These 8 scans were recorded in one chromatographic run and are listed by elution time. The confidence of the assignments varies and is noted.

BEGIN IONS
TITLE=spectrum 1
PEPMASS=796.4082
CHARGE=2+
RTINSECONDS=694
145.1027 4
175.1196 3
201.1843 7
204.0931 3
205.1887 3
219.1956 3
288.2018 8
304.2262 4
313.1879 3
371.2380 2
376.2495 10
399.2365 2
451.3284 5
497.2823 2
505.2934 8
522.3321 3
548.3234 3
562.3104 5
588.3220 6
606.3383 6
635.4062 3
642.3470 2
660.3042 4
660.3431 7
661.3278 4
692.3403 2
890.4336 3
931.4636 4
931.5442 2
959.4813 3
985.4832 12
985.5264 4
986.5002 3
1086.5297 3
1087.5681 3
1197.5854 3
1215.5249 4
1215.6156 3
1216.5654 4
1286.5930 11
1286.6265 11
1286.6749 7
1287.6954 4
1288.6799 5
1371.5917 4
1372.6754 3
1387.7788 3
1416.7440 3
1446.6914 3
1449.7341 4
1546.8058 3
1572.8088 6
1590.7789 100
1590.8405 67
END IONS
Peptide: (+304.21)-AETPIDENEIR at M+1 (high, 99%)
Fragment ions: 175.12 y1, 288.20 y2, 660.34 y5, 985.48 y8, 1086.53 y9, 376.25 b1, 505.29 b2, 606.34 b3, 1416.74 b10, 399.24 y3-H2O, 1197.59 y10-H2O, 588.32 b3-H2O, 1286.59 b9-NH3

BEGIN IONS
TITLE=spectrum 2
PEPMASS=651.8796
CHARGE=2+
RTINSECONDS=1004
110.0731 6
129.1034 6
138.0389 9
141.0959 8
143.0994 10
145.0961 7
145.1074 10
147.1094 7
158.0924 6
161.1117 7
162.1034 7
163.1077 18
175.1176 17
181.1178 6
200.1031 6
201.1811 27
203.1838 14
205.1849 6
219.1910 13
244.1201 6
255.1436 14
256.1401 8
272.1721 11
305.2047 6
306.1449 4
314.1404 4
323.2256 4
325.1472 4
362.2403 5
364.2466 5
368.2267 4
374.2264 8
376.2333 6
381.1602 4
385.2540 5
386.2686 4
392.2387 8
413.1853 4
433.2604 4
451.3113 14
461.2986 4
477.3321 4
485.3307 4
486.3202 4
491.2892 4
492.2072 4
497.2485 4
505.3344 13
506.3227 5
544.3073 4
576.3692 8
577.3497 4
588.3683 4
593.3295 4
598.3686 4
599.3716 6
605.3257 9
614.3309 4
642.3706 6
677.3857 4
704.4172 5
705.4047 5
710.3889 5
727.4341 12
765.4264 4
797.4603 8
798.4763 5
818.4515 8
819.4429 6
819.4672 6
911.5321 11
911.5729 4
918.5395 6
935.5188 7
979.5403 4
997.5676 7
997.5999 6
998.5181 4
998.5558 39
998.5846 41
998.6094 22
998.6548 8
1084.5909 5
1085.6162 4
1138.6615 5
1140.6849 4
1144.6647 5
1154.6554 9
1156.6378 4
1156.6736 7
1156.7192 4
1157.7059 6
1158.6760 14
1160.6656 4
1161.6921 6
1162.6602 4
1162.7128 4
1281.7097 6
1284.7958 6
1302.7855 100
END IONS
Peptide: (+304.21)-SLAQ(+0.98)NVLPR (medium, 65%) / (+304.21)-SLAQN(+0.98)VLPR (very low, 20%) / (+304.21)-SLAQNVLPR at M+1 (very low, 5%)
Fragment ions for the first candidate: 175.12 y1, 272.17 y2, 385.25 y3, 598.37 y5, 911.53 y8, 392.24 b1, 505.33 b2, 576.37 b3, 705.40 b4, 819.44 b5, 158.09 y1-NH3, 255.14 y2-NH3, 368.23 y3-NH3, 710.39 y6-NH3, 364.25 a1, 477.33 a2

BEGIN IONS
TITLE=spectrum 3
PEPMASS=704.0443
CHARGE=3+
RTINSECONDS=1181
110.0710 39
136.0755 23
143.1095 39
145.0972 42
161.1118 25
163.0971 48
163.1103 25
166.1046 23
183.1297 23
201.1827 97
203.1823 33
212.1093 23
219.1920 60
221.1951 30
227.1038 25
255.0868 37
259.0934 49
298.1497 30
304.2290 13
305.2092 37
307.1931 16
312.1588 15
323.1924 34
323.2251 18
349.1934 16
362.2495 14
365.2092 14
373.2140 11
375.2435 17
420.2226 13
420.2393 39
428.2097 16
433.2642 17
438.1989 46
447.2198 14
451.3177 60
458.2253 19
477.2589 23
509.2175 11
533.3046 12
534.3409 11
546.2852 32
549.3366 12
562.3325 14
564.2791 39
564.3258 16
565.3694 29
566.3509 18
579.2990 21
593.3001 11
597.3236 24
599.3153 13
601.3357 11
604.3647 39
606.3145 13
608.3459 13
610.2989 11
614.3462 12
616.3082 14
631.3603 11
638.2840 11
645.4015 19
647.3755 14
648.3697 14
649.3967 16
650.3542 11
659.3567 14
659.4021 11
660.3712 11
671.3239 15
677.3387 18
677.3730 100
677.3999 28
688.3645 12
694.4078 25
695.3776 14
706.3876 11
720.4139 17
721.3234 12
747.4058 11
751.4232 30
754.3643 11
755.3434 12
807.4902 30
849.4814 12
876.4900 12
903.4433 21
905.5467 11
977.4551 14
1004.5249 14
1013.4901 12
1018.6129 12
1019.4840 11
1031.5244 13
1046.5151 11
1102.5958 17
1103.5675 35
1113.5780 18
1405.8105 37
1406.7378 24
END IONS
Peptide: (+304.21)-DGSIPEAGTAVIENK(+304.21) at M+1 (low, 55%) / (+304.21)-DGSIPEAGTAVIEN(+0.98)K(+304.21) (very low, 10%)
Fragment ions for the first candidate: 451.32 y1, 565.37 y2, 694.41 y3, 807.49 y4, 420.24 b1, 477.26 b2, 677.37 b4, 1031.52 b8, 546.29 b3-H2O, 659.36 b4-H2O

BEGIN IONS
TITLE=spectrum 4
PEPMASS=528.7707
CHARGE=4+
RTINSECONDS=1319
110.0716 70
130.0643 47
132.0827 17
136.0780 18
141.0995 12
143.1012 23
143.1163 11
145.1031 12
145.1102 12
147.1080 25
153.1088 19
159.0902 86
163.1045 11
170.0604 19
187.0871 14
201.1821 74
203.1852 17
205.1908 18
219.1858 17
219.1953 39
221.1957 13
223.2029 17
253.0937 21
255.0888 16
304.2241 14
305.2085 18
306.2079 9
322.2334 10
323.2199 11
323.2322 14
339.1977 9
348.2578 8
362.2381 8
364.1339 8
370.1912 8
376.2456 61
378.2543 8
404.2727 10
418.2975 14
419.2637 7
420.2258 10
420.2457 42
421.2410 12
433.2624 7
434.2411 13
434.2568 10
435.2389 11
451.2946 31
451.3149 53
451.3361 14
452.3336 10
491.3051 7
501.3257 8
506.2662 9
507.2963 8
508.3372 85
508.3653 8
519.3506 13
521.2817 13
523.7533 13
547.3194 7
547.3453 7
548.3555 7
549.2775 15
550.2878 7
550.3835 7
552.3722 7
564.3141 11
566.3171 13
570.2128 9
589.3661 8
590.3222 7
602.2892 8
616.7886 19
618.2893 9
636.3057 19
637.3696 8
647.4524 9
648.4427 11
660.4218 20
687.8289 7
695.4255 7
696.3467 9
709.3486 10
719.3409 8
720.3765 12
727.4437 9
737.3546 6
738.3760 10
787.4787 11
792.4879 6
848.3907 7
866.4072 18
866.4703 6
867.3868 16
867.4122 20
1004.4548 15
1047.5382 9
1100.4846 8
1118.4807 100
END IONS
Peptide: (+304.21)-DESTEHDLWWGK(+304.21) at M+1 (high, 99%)
Fragment ions: 451.31 y1, 508.34 y2, 738.38 y9(2+), 549.28 b2, 636.31 b3, 737.35 b4, 1118.48 b7, 491.31 y2-NH3, 339.20 y3-NH3(2+), 719.34 b4-H2O, 848.39 b5-H2O, 521.28 a2, 110.07 imm(H), 159.09 imm(W), 305.21 whole tag

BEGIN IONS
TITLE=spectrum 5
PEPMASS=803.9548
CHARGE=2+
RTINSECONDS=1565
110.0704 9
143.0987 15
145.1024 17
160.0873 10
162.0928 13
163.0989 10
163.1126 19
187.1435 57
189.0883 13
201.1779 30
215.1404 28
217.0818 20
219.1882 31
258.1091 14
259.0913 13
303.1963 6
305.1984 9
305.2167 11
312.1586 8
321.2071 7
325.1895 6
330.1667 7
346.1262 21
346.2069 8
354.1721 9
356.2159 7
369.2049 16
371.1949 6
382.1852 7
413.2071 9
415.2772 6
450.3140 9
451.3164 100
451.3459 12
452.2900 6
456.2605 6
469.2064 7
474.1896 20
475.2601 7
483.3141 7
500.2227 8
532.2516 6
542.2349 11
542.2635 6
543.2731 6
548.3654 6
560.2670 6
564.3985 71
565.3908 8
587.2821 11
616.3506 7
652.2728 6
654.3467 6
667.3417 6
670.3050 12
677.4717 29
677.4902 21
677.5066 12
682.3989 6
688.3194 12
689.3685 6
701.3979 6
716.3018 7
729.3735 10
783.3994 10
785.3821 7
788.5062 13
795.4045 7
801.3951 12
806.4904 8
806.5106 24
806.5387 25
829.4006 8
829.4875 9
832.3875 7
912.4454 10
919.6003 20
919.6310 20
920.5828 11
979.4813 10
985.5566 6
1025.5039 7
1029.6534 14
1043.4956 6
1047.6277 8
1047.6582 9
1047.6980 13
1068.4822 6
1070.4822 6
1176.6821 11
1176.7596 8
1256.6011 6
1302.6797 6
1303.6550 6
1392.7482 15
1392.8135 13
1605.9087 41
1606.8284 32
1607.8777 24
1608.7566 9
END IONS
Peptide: TISEEQLELLK(+304.21) (high, 99%)
Fragment ions: 451.32 y1, 564.40 y2, 677.49 y3, 806.54 y4, 919.60 y5, 1047.66 y6, 1392.81 y9, 215.14 b2, 560.27 b5, 688.32 b6, 801.40 b7, 788.51 y4-H2O, 1029.65 y6-H2O, 413.21 b4-H2O, 542.23 b5-H2O, 670.31 b6-H2O, 783.40 b7-H2O, 912.45 b8-H2O, 1025.50 b9-H2O, 187.14 a2, 312.16 internal ISE-H2O, 330.17 internal ISE, 346.13 internal SEE, 371.19 internal EQL, 474.19 internal SEEQ, 305.22 whole tag

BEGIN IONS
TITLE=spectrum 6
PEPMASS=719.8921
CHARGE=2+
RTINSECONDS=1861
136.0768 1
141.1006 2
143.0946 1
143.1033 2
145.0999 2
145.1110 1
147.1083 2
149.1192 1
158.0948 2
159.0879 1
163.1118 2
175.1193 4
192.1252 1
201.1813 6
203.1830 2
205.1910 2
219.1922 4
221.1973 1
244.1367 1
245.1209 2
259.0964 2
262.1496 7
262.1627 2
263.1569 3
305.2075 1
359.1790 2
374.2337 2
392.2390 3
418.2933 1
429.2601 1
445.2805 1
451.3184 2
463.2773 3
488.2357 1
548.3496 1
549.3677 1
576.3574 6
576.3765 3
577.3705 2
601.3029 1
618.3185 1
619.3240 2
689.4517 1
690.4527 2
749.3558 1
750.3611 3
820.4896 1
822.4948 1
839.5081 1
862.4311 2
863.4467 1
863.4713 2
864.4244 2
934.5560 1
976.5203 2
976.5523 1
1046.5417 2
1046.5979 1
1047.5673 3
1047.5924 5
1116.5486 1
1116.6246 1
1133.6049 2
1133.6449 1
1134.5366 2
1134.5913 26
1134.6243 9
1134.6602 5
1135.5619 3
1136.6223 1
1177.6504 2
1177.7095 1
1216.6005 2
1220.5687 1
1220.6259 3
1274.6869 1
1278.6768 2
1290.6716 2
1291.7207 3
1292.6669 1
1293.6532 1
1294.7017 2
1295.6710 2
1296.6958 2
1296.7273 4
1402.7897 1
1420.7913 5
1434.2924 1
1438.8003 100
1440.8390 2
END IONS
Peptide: (+304.21)-SAILMNLESR at M+1 (medium, 65%) / (+304.21)-SAILMN(+0.98)LESR (very low, 5%)
Fragment ions for the first candidate: 175.12 y1, 262.15 y2, 618.32 y5, 749.36 y6, 862.43 y7, 1046.54 y9, 392.24 b1, 463.28 b2, 576.36 b3, 689.45 b4, 820.49 b5, 1047.59 b7, 158.09 y1-NH3, 244.14 y2-H2O, 245.12 y2-NH3, 601.30 y5-NH3, 619.32 y5+i, 690.45 b4+i, 750.36 y6+i

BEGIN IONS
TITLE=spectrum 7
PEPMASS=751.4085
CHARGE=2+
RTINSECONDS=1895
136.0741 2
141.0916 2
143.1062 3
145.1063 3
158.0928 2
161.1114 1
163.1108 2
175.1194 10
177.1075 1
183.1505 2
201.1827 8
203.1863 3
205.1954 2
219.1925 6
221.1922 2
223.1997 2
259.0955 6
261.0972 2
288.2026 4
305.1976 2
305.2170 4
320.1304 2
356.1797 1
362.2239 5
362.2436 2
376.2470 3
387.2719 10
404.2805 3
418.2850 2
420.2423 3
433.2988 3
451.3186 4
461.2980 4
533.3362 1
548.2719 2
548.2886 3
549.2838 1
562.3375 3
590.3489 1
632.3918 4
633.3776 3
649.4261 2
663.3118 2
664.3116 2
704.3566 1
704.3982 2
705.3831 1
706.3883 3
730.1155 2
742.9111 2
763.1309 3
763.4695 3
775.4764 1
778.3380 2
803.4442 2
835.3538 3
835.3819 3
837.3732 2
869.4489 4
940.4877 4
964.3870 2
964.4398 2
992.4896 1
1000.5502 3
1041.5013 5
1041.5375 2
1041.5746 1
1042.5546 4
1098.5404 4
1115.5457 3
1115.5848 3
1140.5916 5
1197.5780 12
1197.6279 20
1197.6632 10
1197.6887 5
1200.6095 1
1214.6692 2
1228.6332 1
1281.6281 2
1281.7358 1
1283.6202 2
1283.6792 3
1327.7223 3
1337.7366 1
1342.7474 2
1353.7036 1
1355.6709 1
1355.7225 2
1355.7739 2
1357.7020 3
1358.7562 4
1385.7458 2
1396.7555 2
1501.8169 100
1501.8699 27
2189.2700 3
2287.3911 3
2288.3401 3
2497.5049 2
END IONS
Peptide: (+304.21)-GVTAYGFDLVR (fairly high, 90%)
Fragment ions: 175.12 y1, 387.27 y3, 706.39 y6, 869.45 y7, 940.49 y8, 1041.54 y9, 1140.59 y10, 461.30 b2, 633.38 b4, 1000.55 b7, 1115.58 b8, 1228.63 b9, 1327.72 b10, 158.09 y1-NH3, 742.91 prec-NH3(2+), 136.07 imm(Y)

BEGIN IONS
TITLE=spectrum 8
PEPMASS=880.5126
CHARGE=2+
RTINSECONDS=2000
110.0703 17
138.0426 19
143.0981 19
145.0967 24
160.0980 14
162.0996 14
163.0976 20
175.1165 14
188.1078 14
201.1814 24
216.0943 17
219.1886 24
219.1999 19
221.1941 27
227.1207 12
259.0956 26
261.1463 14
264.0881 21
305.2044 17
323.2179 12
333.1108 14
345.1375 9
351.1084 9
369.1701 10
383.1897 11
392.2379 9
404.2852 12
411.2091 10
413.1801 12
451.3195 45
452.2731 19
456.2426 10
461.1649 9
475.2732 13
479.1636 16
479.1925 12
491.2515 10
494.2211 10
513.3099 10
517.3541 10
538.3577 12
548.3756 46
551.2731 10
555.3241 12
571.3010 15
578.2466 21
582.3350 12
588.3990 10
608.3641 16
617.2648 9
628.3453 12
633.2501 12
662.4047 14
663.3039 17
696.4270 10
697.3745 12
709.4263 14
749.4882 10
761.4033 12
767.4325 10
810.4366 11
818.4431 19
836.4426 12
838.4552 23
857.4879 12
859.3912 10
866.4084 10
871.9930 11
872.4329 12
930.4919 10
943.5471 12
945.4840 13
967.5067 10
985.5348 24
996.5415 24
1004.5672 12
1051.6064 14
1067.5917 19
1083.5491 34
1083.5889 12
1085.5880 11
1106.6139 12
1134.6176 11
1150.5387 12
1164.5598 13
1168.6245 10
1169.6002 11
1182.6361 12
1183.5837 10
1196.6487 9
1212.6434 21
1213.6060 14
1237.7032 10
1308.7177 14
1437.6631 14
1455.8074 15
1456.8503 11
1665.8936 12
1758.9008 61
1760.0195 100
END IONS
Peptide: (+304.21)-FGVTEFINPK(+304.21) (high, 99%)
Fragment ions: 451.32 y1, 548.38 y2, 662.40 y3, 1051.61 y6, 452.27 b1, 608.36 b3, 709.43 b4, 838.46 b5, 985.53 b6, 1212.64 b8, 967.51 b6-H2O, 871.99 prec-NH3(2+), 1760.02 prec

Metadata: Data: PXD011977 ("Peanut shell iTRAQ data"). The origin of the sample is Arachis hypogaea. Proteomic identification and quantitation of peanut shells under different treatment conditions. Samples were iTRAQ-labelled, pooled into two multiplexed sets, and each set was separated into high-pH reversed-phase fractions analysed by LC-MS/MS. Recorded for this sample: run type: fraction series; material: shell; extract: high-pH reversed-phase peptide fraction; itraq channels: mixed treatment conditions. The protein sample was treated with trypsin for digestion. Spectra from TripleTOF 5600.